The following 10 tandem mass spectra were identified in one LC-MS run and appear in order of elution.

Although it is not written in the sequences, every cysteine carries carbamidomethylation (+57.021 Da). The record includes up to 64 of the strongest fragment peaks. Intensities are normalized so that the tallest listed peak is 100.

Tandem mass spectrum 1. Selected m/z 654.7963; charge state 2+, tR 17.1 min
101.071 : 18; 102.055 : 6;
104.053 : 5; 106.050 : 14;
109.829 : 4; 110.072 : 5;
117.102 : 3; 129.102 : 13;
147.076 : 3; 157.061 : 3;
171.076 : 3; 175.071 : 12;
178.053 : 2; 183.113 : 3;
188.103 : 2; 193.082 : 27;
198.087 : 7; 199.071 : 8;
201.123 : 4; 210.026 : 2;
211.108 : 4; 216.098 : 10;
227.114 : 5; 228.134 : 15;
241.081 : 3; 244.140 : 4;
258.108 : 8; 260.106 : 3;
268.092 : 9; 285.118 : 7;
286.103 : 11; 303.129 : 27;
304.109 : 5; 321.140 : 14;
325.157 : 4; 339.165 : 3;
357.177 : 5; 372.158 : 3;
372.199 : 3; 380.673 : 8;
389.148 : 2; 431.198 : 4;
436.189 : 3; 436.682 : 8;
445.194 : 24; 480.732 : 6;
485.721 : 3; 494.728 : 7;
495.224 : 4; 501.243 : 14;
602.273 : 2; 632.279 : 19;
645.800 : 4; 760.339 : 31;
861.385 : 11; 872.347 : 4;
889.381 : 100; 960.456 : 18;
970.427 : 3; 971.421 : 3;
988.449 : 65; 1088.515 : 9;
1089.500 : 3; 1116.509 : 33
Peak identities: [(101.071, "Imm-Q"), (102.055, "Imm-E"), (104.053, "Imm-M"), (106.050, "y1"), (175.071, "y2-H2O"), (188.103, "internal QS-CO"), (193.082, "y2"), (198.087, "internal QS-H2O"), (216.098, "internal QS"), (227.114, "b2-NH3"), (228.134, "internal VQ"), (244.140, "b2"), (258.108, "internal QE"), (260.106, "internal MQ"), (303.129, "y3-H2O"), (321.140, "y3"), (339.165, "internal QEV-H2O"), (357.177, "internal QEV"), (372.158, "b6-NH3(2+)"), (372.199, "b3"), (380.673, "b6(2+)"), (389.148, "internal QEM"), (436.189, "b7-H2O(2+)"), (436.682, "b7-NH3(2+)"), (445.194, "b7(2+)"), (485.721, "b8-H2O(2+)"), (494.728, "b8(2+)"), (501.243, "b4"), (602.273, "b10(2+)"), (632.279, "b5"), (760.339, "b6"), (861.385, "a7"), (872.347, "b7-NH3"), (889.381, "b7"), (960.456, "a8"), (971.421, "b8-NH3"), (988.449, "b8"), (1088.515, "a9"), (1116.509, "b9")]
Best candidate: SRQEMQEVQSS
Match probability: 99%
Explained intensity: 82%; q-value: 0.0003; Organism: Homo sapiens; Order not shown by the fragments: S1-R2

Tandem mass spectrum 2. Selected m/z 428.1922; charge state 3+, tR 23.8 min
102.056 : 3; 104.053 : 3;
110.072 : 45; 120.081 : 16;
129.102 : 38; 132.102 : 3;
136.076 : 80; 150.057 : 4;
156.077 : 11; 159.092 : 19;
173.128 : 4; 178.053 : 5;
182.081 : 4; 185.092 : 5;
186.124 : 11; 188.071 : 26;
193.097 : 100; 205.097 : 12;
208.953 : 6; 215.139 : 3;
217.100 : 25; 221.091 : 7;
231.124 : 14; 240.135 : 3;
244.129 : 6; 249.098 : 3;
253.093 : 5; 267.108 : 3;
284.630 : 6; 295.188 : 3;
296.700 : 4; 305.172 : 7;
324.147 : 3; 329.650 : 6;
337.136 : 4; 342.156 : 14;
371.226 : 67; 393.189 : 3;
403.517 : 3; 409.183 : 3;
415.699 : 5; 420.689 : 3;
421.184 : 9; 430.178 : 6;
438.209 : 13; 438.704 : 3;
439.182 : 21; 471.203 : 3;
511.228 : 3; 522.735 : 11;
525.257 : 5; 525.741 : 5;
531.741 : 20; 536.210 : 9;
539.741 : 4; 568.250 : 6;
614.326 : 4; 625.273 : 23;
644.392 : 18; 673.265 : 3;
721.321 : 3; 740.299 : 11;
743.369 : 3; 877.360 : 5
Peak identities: [(102.056, "Imm-E"), (110.072, "Imm-H"), (136.076, "Imm-Y"), (159.092, "Imm-W"), (186.124, "internal GK"), (193.097, "a2"), (205.097, "y1"), (221.091, "b2"), (249.098, "internal EH-H2O"), (253.093, "internal HN(deam)"), (267.108, "internal EH"), (284.630, "y4(2+)"), (324.147, "y2-H2O"), (329.650, "b6(2+)"), (342.156, "y2"), (409.183, "y10(3+)"), (421.184, "internal GPEH"), (430.178, "y7-H2O(2+)"), (438.209, "internal GKHN(deam)"), (439.182, "y7(2+)"), (471.203, "y3"), (522.735, "y9-H2O(2+)"), (525.257, "b5-H2O"), (531.741, "y9(2+)"), (539.741, "b10(2+)"), (568.250, "y4"), (625.273, "y5"), (740.299, "y6"), (877.360, "y7")]
Best candidate: GYGKHN(deam)GPEHW
Match probability: 99%
Explained intensity: 58%; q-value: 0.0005; Order not shown by the fragments: G3-K4

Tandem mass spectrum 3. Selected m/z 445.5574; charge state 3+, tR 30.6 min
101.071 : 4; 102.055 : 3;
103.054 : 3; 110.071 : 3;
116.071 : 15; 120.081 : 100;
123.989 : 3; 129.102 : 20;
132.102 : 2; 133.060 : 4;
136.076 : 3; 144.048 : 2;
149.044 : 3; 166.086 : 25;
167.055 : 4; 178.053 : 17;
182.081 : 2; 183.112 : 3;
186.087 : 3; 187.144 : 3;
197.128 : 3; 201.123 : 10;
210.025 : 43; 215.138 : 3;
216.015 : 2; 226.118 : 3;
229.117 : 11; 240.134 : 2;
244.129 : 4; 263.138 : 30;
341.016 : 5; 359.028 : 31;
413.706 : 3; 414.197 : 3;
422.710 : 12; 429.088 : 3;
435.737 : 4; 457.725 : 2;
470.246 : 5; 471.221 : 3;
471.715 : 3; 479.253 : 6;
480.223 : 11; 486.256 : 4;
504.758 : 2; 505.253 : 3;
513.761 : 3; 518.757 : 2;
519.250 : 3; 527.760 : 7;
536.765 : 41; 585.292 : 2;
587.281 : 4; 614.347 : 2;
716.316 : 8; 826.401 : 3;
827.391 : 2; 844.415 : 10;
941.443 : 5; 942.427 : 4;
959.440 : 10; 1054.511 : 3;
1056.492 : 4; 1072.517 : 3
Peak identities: [(101.071, "Imm-Q"), (102.055, "Imm-E"), (120.081, "Imm-F"), (166.086, "y1"), (186.087, "internal GQ"), (201.123, "a2"), (229.117, "b2"), (244.129, "internal N(deam)K"), (263.138, "y2"), (435.737, "b8(2+)"), (470.246, "b9-H2O(2+)"), (479.253, "b9(2+)"), (486.256, "b4"), (527.760, "b10-H2O(2+)"), (536.765, "b10(2+)"), (585.292, "b11(2+)"), (614.347, "b5"), (1054.511, "b10-H2O"), (1072.517, "b10")]
Best candidate: IN(deam)KEKAGQSDPF
Match probability: 98%
Explained intensity: 48%; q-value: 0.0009; Organism: Homo sapiens; Order not shown by the fragments: I1-N2, K3-E4, A6-Q8

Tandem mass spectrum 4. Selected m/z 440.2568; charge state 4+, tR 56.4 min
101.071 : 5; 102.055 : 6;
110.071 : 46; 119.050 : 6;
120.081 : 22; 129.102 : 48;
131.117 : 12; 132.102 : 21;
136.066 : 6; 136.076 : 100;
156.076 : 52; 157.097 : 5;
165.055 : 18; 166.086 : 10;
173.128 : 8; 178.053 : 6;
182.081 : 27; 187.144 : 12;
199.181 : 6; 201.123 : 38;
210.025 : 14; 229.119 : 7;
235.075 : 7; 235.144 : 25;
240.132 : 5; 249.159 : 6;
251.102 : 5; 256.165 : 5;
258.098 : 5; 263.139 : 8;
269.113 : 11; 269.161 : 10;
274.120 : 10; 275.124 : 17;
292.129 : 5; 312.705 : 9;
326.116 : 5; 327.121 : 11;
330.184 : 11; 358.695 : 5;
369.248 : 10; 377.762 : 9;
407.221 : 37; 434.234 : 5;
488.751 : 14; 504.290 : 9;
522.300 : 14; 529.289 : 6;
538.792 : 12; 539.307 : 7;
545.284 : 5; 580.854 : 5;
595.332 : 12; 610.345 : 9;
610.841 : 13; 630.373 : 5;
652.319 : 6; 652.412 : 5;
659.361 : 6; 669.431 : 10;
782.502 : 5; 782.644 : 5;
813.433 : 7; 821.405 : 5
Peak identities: [(110.071, "Imm-H"), (136.076, "Imm-Y"), (156.076, "y1"), (269.161, "y2"), (330.184, "y6(2+)"), (358.695, "y7(2+)"), (407.221, "y8(2+)"), (488.751, "y9(2+)"), (522.300, "y5"), (545.284, "internal PGHGPV"), (610.345, "b11-NH3(2+)"), (610.841, "b11-NH3(2+)+i"), (659.361, "y6"), (669.431, "b6"), (813.433, "y8")]
Best candidate: KIKADIIYPGHGPVIH
Match probability: 99%
Explained intensity: 40%; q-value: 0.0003; Organism: Homo sapiens; Order not shown by the fragments: K1-I6, G12-V14

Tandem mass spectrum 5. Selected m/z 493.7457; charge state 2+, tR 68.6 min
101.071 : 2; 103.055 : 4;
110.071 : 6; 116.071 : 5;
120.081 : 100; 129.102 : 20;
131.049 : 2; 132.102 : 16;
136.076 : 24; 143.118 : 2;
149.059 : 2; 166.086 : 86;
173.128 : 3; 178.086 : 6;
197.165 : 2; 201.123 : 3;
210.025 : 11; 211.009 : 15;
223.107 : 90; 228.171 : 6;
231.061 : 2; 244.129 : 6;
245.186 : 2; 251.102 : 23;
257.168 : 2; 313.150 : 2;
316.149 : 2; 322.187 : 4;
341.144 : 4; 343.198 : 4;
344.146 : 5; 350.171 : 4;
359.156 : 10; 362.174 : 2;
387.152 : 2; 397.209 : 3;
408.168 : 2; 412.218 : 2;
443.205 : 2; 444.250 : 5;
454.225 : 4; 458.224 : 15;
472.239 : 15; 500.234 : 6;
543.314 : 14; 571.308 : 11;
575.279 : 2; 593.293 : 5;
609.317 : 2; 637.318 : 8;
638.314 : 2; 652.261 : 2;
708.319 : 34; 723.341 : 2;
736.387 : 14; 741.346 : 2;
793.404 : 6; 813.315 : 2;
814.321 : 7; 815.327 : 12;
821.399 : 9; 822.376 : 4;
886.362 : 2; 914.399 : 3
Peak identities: [(120.081, "Imm-F"), (136.076, "Imm-Y"), (166.086, "y1"), (223.107, "a2"), (228.171, "internal VK"), (231.061, "internal DD"), (244.129, "internal KD"), (251.102, "b2"), (343.198, "internal VKD"), (344.146, "internal DDI"), (350.171, "b3"), (359.156, "internal KDD"), (458.224, "internal VKDD"), (472.239, "internal KDDI"), (575.279, "b5-H2O"), (593.293, "b5"), (637.318, "y5"), (708.319, "b6"), (736.387, "y6"), (793.404, "a7"), (821.399, "b7")]
Best candidate: SYVKDDIF
Match probability: 99%
Explained intensity: 69%; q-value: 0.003; Organism: Homo sapiens; Order not shown by the fragments: S1-Y2, K4-D5

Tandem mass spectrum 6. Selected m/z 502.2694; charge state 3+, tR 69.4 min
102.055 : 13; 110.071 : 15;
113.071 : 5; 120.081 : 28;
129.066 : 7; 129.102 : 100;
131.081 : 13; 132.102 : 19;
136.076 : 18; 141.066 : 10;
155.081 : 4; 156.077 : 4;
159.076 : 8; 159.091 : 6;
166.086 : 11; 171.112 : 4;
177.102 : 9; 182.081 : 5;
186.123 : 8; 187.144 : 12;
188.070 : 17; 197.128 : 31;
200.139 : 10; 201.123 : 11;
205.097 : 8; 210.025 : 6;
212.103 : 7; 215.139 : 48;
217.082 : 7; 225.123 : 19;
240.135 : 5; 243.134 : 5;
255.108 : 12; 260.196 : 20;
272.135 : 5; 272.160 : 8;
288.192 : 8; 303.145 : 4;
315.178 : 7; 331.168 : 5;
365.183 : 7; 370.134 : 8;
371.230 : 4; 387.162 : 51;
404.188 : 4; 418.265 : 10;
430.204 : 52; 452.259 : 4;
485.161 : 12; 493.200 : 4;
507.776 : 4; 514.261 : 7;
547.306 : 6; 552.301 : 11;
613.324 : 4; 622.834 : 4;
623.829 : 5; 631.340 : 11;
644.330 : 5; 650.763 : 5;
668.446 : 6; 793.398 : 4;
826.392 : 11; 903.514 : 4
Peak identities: [(102.055, "a1"), (132.102, "y1"), (201.123, "y4-NH3(2+)"), (215.139, "a2"), (225.123, "b2-H2O"), (243.134, "b2"), (260.196, "y2"), (272.160, "a3"), (418.265, "y4"), (452.259, "y8(2+)"), (507.776, "y9-H2O(2+)"), (547.306, "y5"), (552.301, "y10(2+)"), (631.340, "y12(2+)"), (826.392, "b8-H2O"), (903.514, "y8")]
Best candidate: ELGTAEKDLESAKL picked at isotope +1
Match probability: 99%
Explained intensity: 26%; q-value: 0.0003; Organism: Homo sapiens; Order not shown by the fragments: E1-L2, G3-T4, A5-E6, K7-L9, S11-A12

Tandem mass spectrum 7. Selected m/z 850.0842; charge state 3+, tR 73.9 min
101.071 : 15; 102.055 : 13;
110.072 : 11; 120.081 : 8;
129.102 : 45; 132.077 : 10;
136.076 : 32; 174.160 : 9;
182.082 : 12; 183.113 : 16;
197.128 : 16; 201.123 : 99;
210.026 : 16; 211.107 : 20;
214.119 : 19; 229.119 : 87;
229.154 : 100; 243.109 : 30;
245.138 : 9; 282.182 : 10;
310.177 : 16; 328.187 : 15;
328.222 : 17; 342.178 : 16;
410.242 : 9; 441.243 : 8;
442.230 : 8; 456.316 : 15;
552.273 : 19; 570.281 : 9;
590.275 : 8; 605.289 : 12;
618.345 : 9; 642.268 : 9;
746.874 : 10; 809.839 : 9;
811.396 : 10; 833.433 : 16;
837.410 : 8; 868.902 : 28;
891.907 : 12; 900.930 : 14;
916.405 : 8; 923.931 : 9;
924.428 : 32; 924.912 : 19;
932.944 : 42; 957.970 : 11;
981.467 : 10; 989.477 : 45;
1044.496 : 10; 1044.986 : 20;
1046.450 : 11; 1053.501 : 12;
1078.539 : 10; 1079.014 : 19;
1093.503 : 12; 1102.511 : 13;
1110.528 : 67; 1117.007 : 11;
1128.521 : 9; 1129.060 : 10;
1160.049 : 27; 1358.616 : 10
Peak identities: [(101.071, "Imm-Q"), (102.055, "a1"), (201.123, "a2"), (211.107, "b2-H2O"), (214.119, "internal VN"), (229.119, "b2"), (229.154, "y2"), (243.109, "internal NQ"), (310.177, "b3-H2O"), (328.187, "b3"), (342.178, "internal VNQ"), (441.243, "internal VVNQ"), (442.230, "b4"), (552.273, "b5-H2O"), (570.281, "b5"), (618.345, "y6"), (746.874, "y13(2+)"), (811.396, "y14(2+)"), (833.433, "y8"), (868.902, "y15(2+)"), (923.931, "y16-H2O(2+)"), (924.428, "y16-NH3(2+)"), (932.944, "y16(2+)"), (989.477, "y17(2+)"), (1044.496, "y18-H2O(2+)"), (1044.986, "y18-NH3(2+)"), (1053.501, "y18(2+)"), (1110.528, "y19(2+)"), (1160.049, "b20(2+)")]
Best candidate: EVVNQIQDEERM(ox)VQSQKSSSPL picked at isotope +1
Match probability: 99%
Explained intensity: 64%; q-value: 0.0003; Organism: Homo sapiens; Order not shown by the fragments: E1-V2, E10-Q14, S15-Q16, K17-S20, P21-L22

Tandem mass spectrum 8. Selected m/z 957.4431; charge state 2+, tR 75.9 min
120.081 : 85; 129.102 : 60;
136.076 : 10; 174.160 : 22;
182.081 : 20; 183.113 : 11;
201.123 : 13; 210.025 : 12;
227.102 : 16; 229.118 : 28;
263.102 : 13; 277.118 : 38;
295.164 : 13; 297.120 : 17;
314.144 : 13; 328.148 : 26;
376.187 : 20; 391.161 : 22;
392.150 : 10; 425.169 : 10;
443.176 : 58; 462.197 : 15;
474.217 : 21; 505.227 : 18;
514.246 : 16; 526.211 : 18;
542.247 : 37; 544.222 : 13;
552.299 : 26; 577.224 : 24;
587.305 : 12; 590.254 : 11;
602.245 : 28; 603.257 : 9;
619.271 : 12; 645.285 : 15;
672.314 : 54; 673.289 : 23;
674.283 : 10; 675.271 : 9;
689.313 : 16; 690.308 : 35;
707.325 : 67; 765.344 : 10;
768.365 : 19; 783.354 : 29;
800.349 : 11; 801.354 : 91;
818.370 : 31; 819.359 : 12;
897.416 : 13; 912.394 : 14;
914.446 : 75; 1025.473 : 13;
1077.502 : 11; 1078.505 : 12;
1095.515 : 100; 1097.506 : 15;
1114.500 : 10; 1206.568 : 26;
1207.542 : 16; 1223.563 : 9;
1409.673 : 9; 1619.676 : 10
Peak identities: [(120.081, "Imm-F"), (136.076, "Imm-Y"), (182.081, "y1"), (201.123, "a2"), (229.118, "b2"), (263.102, "internal DF"), (277.118, "internal FE"), (295.164, "y2"), (314.144, "internal NAQ"), (328.148, "internal PTE"), (376.187, "b3"), (391.161, "internal FEN"), (462.197, "internal FENA"), (474.217, "internal ESEK"), (505.227, "b4"), (544.222, "internal PTESE"), (552.299, "y4"), (602.245, "b5-NH3"), (619.271, "b5"), (672.314, "internal PTESEK"), (673.289, "b6-NH3"), (690.308, "b6"), (768.365, "y6"), (800.349, "b7-H2O"), (801.354, "b7-H2O+i"), (818.370, "b7"), (897.416, "y7"), (1077.502, "y9-H2O"), (1078.505, "y9-H2O+i"), (1095.515, "y9"), (1223.563, "y10")]
Best candidate: LDFENAQPTESEKEIY picked at isotope +1
Match probability: 99%
Explained intensity: 55%; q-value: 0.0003; Organism: Homo sapiens; Order not shown by the fragments: L1-D2, P8-T9, S11-E12, K13-E14

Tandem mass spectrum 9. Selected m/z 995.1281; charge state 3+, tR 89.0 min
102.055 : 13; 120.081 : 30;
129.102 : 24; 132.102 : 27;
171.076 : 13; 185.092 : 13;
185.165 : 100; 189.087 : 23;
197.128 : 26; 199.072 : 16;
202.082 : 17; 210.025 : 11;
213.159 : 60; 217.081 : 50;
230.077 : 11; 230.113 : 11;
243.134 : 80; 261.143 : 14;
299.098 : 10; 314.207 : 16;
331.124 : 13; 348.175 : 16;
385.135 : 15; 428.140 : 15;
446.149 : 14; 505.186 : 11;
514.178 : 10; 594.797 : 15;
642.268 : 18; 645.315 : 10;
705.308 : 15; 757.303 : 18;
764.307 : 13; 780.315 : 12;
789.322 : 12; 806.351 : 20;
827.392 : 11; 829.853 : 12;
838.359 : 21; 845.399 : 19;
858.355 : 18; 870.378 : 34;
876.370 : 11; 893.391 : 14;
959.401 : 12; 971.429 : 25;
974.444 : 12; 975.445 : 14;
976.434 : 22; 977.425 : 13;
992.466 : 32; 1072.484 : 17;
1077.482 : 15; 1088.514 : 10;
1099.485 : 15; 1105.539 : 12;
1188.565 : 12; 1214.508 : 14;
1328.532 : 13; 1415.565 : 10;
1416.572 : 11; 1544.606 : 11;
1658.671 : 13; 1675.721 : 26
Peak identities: [(102.055, "Imm-E"), (120.081, "Imm-F"), (132.102, "y1"), (171.076, "internal TS-H2O"), (185.165, "a2"), (189.087, "internal TS"), (199.072, "internal SE-H2O"), (202.082, "internal SN"), (213.159, "b2"), (217.081, "internal SE"), (230.077, "internal DN"), (230.113, "internal TQ"), (243.134, "y2-H2O"), (261.143, "y2"), (314.207, "b3"), (331.124, "internal SDQ"), (348.175, "y3"), (385.135, "internal PDGD"), (446.149, "internal DNSE"), (514.178, "internal PDGDE"), (642.268, "internal PDGDEK"), (705.308, "y6"), (789.322, "y7-NH3"), (806.351, "y7"), (827.392, "b8-H2O"), (829.853, "y15-NH3(2+)"), (838.359, "y15(2+)"), (845.399, "b8"), (974.444, "b9-H2O"), (975.445, "b9-NH3"), (992.466, "b9"), (1088.514, "b10-NH3"), (1105.539, "b10"), (1675.721, "y15")]
Best candidate: LVTSNSDQFLTTPDGDEKDITQDNSEL picked at isotope +1
Match probability: 90%
Explained intensity: 63%; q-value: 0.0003; Organism: Homo sapiens; Order not shown by the fragments: L1-V2, S4-Q8, P13-I20, Q22-N24

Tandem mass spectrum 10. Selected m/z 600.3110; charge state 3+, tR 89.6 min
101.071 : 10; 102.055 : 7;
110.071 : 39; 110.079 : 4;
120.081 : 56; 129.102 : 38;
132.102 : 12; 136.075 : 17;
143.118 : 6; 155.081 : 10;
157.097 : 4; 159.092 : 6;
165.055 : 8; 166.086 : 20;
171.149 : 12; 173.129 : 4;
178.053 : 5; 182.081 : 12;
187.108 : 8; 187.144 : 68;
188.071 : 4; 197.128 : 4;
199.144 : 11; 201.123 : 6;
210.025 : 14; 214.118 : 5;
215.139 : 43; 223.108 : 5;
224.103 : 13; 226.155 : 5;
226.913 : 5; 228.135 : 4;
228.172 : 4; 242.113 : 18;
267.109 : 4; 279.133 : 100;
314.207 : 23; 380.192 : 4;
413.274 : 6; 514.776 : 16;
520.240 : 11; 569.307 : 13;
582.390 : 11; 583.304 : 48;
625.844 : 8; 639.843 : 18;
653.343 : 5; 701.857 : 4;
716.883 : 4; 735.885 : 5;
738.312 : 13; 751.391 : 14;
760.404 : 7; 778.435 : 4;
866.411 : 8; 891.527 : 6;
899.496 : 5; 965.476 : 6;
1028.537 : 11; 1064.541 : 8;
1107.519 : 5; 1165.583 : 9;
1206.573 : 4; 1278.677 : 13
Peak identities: [(102.055, "Imm-E"), (110.071, "Imm-H"), (136.075, "Imm-Y"), (155.081, "internal PG"), (159.092, "Imm-W"), (171.149, "internal VV-CO"), (182.081, "y1"), (187.144, "a2"), (197.128, "b2-H2O"), (199.144, "internal VV"), (215.139, "b2"), (224.103, "internal PGS-H2O"), (228.172, "internal VK"), (242.113, "internal PGS"), (267.109, "internal EH"), (279.133, "y2"), (314.207, "b3"), (380.192, "internal EHI"), (413.274, "b4"), (514.776, "b9(2+)"), (520.240, "y5"), (583.304, "b10(2+)"), (639.843, "b11(2+)"), (716.883, "b13(2+)"), (751.391, "b14-H2O(2+)"), (760.404, "b14(2+)"), (899.496, "b8"), (1028.537, "b9"), (1278.677, "b11")]
Best candidate: TLVVKWGDEHIPGSPY picked at isotope +1
Match probability: 99%
Explained intensity: 62%; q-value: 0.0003; Organism: Homo sapiens; Order not shown by the fragments: T1-L2, K5-D8, P12-G13

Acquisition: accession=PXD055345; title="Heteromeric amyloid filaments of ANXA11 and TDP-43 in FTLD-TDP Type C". The sample originates from Homo sapiens. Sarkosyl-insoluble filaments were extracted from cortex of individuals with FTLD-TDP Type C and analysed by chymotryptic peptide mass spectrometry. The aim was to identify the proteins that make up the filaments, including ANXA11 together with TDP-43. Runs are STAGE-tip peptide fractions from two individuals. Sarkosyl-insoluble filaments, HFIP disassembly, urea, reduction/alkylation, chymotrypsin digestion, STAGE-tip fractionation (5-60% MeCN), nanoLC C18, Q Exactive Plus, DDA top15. Experimental condition: material: prefrontal cortex, sarkosyl-insoluble filament extract; clinical group: FTLD-TDP type C; extract: sarkosyl-insoluble, chymotrypsin digest; fraction: 1. Proteins were subjected to digestion with chymotrypsin. Setup: Q Exactive Plus, HCD.